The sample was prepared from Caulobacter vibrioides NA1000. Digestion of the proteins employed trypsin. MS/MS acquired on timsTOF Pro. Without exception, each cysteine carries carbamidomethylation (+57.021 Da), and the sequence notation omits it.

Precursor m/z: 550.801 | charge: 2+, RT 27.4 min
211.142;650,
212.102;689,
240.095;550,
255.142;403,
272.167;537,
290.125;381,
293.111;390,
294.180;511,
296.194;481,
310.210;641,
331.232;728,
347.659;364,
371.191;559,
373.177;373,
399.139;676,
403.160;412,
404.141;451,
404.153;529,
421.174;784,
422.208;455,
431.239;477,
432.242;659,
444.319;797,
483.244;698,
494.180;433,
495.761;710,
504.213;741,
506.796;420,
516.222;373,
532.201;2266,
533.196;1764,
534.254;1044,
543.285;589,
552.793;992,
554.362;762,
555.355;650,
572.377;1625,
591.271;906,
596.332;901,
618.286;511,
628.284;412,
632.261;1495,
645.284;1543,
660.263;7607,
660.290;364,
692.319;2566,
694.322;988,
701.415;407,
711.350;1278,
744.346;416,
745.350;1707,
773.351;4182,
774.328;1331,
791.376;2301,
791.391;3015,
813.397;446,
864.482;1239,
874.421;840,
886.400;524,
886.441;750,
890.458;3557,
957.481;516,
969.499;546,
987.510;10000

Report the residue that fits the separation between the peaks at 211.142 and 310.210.
Gap 99.068: valine (V), residue mass 99.068.

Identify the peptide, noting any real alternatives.
LPVVTCHFK
Conf.: 99%

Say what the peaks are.
y2	294.18
y3	431.24
y4	591.27
y5	692.32
y6	791.39
y7	890.46
y8	987.51
b2	211.14
b3	310.21
y8-H2O	969.50